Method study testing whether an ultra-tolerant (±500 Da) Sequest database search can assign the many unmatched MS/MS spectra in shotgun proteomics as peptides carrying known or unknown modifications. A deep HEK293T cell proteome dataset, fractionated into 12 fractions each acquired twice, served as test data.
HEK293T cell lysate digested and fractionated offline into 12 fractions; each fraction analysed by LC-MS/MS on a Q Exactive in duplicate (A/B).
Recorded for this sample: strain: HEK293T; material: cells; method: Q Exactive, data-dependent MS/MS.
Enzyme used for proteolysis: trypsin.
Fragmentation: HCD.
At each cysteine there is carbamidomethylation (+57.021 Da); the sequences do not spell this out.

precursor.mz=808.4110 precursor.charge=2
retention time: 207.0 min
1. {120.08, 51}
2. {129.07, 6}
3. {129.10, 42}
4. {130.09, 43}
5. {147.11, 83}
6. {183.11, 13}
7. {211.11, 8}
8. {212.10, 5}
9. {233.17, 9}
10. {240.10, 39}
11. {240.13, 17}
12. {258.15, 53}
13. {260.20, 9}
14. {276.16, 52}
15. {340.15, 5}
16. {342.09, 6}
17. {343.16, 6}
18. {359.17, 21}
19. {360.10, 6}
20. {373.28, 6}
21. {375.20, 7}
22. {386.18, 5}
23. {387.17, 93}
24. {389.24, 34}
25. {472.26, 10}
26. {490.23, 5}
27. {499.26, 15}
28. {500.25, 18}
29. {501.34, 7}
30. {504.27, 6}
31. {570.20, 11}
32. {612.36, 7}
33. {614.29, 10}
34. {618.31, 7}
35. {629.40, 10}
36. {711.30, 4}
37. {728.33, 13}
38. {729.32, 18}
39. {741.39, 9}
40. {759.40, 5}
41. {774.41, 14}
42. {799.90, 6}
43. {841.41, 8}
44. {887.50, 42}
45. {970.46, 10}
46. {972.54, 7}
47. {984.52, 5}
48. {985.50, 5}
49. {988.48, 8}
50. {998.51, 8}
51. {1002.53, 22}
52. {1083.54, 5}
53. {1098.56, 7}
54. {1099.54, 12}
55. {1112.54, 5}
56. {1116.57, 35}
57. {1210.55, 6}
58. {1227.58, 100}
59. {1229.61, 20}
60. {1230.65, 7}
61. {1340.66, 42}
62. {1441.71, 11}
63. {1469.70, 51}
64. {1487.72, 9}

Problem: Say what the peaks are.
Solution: 120.08: immonium F, 129.10: y1-H2O, 130.09: y1-NH3, 147.11: y1, 212.10: a2, 240.10: b2, 258.15: y2-H2O, 276.16: y2, 343.16: internal LND, 359.17: a3, 375.20: internal FLN, 386.18: internal RND, 387.17: b3, 389.24: y3, 472.26: a4, 490.23: internal FLND, 499.26: internal NDLR, 500.25: b4, 504.27: y4, 614.29: b5, 618.31: y5, 729.32: b6, 774.41: y6, 799.90: parent-NH3(2+), 887.50: y7, 984.52: y8-H2O, 985.50: y8-NH3, 998.51: b8, 1002.53: y8, 1098.56: y9-H2O, 1099.54: y9-NH3, 1116.57: y9, 1210.55: b10-NH3, 1227.58: b10, 1340.66: b11, 1441.71: a12, 1469.70: b12

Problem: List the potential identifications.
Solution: [Gln->pyro-Glu]-QQFLNDLRNDIEK [near certain]

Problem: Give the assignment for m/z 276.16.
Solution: mz=276.16; ion=y2; description=the last 2 residues (EK), charge 1+

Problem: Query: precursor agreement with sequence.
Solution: The deviation from the calculated m/z of 808.4074 is +4.5 ppm.